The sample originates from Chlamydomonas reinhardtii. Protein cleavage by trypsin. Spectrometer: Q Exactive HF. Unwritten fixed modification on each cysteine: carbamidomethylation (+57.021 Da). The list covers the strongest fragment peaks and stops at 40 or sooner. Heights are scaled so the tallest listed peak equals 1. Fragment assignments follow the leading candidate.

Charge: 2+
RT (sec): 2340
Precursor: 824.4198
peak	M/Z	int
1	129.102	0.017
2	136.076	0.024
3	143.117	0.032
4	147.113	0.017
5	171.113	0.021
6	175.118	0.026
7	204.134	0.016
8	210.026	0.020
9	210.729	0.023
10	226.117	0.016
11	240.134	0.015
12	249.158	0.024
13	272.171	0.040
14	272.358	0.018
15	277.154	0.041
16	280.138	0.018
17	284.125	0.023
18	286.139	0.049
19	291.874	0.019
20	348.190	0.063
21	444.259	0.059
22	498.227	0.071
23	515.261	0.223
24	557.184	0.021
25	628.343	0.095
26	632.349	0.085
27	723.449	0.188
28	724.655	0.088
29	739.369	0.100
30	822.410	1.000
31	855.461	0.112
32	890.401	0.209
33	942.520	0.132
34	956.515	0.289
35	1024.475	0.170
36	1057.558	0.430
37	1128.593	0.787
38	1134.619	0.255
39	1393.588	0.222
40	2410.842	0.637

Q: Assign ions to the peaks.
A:
136.076: immonium Y
143.117: a_2+
171.113: b_2+
175.118: y_1+
286.139: b_3+
498.227: y_5-NH3+
515.261: y_5+
628.343: y_6+
739.369: y_14++
855.461: y_8+
956.515: y_9+
1057.558: y_10+
1128.593: y_11+

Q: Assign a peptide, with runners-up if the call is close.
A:
1. GIDYAATTVQLPGGER | very strong

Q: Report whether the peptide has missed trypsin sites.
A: There are none.

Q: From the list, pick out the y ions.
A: y1, y5, y6, y8, y9, y10, y11 and y14.

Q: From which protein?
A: Oxygen-evolving enhancer protein 1, chloroplastic (PSBO, P12853), residues 154 to 169; number of other genes with the same peptide: 1.

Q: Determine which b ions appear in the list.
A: b2 and b3.